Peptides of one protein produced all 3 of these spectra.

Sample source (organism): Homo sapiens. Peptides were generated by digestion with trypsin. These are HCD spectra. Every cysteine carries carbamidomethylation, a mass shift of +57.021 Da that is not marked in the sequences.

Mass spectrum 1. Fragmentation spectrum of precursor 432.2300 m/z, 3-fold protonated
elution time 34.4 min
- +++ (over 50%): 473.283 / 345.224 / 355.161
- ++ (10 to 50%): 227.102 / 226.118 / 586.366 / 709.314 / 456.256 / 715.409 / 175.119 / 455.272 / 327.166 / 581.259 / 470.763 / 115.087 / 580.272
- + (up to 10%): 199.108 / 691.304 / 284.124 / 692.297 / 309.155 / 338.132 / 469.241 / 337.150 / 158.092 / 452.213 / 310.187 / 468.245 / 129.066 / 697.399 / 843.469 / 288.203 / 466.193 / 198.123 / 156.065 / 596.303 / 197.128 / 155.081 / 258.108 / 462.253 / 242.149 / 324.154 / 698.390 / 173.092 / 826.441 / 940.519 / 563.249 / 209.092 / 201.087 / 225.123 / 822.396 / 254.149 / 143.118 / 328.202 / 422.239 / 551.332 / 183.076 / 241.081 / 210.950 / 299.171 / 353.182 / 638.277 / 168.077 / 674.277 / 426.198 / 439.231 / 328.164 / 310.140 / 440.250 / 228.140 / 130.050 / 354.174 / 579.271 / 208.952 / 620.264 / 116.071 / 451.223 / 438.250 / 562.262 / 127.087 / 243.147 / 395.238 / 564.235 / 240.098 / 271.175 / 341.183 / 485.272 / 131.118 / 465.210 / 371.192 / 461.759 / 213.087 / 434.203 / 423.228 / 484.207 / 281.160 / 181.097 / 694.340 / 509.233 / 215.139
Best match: AGPEPQELQGIR
Confidence: firm
Peaks accounted for: y4 = 473.283, y3 = 345.224, b4 = 355.161, PE internal = 227.102, b3 = 226.118, y5 = 586.366, b7 = 709.314, y4-NH3 = 456.256, y6 = 715.409, y1 = 175.119, y4-H2O = 455.272, a4 = 327.166, PEPQE internal = 581.259, y8++ = 470.763, b6 = 580.272, PE-CO internal = 199.108, b7-H2O = 691.304, GPE internal = 284.124, b4-H2O = 337.150, y1-NH3 = 158.092, b5 = 452.213, PQEL internal = 468.245, b2 = 129.066, y6-H2O = 697.399, y7 = 843.469, y2 = 288.203, a3 = 198.123, PQELQ internal = 596.303, GP internal = 155.081, QE internal = 258.108, y8-NH3++ = 462.253, LQ internal = 242.149, PEP internal = 324.154, y7-NH3 = 826.441, y8 = 940.519, b6-NH3 = 563.249, PE-H2O internal = 209.092, b8 = 822.396, y7++ = 422.239, LQG internal = 299.171, QEL-H2O internal = 353.182, b6-H2O = 562.262, GP-CO internal = 127.087, QE-H2O internal = 240.098, y2-NH3 = 271.175, QEL internal = 371.192, y8-H2O++ = 461.759, b5-H2O = 434.203, EPQE internal = 484.207, PEPQEL internal = 694.340

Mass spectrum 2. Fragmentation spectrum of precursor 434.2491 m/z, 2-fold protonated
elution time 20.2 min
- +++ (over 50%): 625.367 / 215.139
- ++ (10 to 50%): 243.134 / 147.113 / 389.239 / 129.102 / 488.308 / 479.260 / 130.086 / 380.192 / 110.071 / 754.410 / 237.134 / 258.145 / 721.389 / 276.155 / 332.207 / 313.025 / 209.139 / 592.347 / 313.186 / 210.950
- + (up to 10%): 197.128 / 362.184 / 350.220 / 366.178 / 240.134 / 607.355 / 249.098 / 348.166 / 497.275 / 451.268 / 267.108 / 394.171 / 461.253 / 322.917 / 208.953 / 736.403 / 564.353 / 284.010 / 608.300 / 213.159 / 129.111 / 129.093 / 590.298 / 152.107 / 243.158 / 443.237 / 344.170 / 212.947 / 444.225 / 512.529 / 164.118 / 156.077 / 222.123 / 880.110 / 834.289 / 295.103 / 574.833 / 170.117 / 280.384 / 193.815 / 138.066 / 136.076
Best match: LEHVLEK
Confidence: firm
Peaks accounted for: y5 = 625.367, a2 = 215.139, b2 = 243.134, y1 = 147.113, y3 = 389.239, y1-H2O = 129.102, y4 = 488.308, b4 = 479.260, y1-NH3 = 130.086, b3 = 380.192, imm. H = 110.071, y6 = 754.410, HV internal = 237.134, y2-H2O = 258.145, b6 = 721.389, y2 = 276.155, HV-CO internal = 209.139, b5 = 592.347, y5++ = 313.186, b3-H2O = 362.184, HVL internal = 350.220, EHV internal = 366.178, b4++ = 240.134, y5-H2O = 607.355, EH-H2O internal = 249.098, EHV-H2O internal = 348.166, a4 = 451.268, EH internal = 267.108, b4-H2O = 461.253, y6-H2O = 736.403, a5 = 564.353, VL internal = 213.159

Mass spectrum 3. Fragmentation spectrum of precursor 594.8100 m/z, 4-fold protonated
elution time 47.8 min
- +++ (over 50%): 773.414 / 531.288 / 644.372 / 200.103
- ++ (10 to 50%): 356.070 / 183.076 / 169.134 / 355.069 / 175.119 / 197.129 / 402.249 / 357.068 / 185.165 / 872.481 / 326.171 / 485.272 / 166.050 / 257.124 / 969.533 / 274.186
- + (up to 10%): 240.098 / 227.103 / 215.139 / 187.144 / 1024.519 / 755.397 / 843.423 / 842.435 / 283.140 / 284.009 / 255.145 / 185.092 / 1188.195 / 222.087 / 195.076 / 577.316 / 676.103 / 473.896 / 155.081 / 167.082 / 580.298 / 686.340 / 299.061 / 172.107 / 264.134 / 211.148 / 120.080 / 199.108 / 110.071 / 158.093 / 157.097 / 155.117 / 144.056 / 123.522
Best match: AQGPGAFGSHLSLPSPVELEQVR
Confidence: firm
Peaks accounted for: y6 = 773.414, y4 = 531.288, y5 = 644.372, b2 = 200.103, b2-NH3 = 183.076, PV-CO internal = 169.134, y1 = 175.119, PV internal = 197.129, y3 = 402.249, y7 = 872.481, PVE internal = 326.171, y8++ = 485.272, b3 = 257.124, y8 = 969.533, y2 = 274.186, b3-NH3 = 240.098, y6-H2O = 755.397, QGP internal = 283.140, PS internal = 185.092, y10++ = 577.316, GP internal = 155.081, PS-H2O internal = 167.082, a2 = 172.107, imm. F = 120.080, imm. H = 110.071, y1-NH3 = 158.093, PS-CO internal = 157.097

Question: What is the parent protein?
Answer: Ras and Rab interactor 1 (RIN1, Q13671).

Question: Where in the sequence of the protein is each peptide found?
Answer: AGPEPQELQGIR (392-403), LEHVLEK (428-434), AQGPGAFGSHLSLPSPVELEQVR (474-496).

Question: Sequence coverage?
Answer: In residues: 42 of 783, or 5%.